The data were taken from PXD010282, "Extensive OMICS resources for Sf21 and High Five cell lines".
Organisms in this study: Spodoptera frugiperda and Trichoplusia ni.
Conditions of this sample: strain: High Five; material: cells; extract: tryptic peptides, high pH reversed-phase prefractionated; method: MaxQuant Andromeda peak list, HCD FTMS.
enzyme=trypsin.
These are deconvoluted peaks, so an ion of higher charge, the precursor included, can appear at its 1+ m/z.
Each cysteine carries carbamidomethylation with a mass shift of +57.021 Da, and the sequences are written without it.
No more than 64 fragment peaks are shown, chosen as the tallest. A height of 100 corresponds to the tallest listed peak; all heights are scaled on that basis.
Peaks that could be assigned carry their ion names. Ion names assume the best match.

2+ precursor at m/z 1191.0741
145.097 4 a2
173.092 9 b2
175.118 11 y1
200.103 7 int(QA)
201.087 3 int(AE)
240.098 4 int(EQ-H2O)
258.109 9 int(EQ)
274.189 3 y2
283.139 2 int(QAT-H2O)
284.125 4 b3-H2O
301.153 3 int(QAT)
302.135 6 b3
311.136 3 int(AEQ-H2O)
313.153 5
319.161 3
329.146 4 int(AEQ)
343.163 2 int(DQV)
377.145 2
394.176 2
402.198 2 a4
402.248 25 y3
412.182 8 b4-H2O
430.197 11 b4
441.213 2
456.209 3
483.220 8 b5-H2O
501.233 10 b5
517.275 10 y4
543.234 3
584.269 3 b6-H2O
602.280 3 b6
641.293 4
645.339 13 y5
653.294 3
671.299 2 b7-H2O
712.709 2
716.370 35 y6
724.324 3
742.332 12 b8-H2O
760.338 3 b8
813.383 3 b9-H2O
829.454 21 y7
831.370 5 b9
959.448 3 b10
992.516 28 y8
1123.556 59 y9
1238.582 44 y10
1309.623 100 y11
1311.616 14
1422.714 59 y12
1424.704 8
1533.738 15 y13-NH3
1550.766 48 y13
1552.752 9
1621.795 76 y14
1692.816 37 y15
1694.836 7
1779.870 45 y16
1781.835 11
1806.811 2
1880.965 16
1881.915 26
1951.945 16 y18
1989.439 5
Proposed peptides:
  TAEQATSAAQIADMYLAQDQVR (very strong)
Theoretical neutral mass: 2380.1329 Da
Share of listed intensity explained: 86%
Bonds covered: 20 of 21
Protein match: DNA ligase (LOC113494405, A0A7E5VJR0)
Protein's organism: Trichoplusia ni